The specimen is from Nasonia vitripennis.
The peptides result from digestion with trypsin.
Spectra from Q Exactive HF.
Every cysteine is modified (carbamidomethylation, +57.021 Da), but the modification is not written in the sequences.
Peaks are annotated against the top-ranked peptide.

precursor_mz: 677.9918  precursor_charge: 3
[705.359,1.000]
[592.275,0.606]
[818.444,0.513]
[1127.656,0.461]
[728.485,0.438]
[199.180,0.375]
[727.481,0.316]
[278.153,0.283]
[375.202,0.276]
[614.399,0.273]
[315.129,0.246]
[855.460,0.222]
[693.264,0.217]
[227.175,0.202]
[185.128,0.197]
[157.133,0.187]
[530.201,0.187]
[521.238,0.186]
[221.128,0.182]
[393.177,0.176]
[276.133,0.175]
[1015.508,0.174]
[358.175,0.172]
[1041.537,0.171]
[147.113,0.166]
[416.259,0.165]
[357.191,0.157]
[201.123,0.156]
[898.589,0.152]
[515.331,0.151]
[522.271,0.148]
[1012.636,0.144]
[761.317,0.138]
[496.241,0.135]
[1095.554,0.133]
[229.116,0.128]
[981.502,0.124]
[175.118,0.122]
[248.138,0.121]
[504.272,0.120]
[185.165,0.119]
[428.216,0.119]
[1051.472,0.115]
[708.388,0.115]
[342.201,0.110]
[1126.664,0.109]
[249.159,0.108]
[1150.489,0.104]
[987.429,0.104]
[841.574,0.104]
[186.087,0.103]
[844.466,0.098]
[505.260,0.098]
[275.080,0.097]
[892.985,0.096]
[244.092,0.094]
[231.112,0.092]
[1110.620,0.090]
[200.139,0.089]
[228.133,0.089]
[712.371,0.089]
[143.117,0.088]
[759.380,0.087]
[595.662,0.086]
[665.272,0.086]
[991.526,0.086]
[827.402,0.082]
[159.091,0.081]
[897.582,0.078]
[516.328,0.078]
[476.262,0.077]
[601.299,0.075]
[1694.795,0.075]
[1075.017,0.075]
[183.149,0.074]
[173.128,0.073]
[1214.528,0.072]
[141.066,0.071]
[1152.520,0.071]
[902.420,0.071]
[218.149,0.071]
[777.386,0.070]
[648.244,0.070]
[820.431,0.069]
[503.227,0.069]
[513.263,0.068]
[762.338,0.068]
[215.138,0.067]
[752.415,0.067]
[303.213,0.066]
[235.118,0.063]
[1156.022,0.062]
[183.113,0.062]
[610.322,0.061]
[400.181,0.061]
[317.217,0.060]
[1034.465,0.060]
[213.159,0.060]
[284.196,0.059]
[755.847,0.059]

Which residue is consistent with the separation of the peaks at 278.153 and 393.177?
The peaks are 115.024 apart, matching aspartate (D) with residue mass 115.027.

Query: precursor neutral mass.
2030.954 Da, which is the difference m/z − 1.00728 multiplied by 3.

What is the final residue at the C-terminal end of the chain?
Lysine (K).

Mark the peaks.
147.11  y1 +K
278.15  y2 +M
393.18  y3 +D
521.24  y4 +Q
592.28  y5 +A
705.36  y6 +L
818.44  y7 +I
981.50  y8 +Y
1095.55  y9 +N
755.85  y13++
276.13  b2 +QF
375.20  b3 +V
522.27  b4 +F
777.39  b7 +PGT
1051.47  b9 +CN
1214.53  b10 +Y
503.23  y4-H2O
357.19  b3-H2O
358.18  b3-NH3
759.38  b7-H2O
248.14  a2
315.13  AQD internal
428.22  LAQD internal
530.20  PGTCN internal
693.26  PGTCNY internal

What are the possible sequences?
QFVFPGTCNYILAQDMK
Probability: 0.99
Looks chimeric with: LLDNGLIVVGLAR, 2+, precursor 676.92. Ions: y1 175.12, b2 227.18, b3 342.20, y4 416.26, b5 513.26, y5 515.33, y6 614.40, y7 727.48, y9 897.58